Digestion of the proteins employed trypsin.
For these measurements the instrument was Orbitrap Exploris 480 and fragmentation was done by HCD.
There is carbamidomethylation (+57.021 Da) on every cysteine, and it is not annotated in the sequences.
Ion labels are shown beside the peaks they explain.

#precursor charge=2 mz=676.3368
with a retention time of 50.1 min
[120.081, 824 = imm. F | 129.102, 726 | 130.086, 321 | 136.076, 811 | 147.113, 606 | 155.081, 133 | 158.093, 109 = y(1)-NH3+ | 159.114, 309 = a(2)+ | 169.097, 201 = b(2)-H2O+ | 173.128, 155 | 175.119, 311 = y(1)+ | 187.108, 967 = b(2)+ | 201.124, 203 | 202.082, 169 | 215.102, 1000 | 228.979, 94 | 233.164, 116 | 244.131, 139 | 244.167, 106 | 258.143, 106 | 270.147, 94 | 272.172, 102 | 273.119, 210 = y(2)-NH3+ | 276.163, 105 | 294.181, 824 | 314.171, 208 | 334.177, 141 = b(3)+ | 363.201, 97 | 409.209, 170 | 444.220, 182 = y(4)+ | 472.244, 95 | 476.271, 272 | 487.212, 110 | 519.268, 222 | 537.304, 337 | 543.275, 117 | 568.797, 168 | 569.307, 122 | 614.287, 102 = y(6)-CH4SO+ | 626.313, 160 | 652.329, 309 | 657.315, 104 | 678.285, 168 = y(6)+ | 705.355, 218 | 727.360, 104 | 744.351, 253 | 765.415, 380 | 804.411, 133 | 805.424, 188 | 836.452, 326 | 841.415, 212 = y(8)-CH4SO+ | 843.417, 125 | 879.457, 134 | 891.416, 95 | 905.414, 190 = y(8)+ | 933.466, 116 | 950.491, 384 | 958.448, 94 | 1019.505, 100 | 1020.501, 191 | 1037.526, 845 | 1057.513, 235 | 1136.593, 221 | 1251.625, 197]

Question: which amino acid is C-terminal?
R, arginine.

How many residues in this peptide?
12 residues in total.

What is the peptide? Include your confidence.
  SVFLNLSM[Oxidation]PGDR [0.99]

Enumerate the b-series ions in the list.
b2 and b3.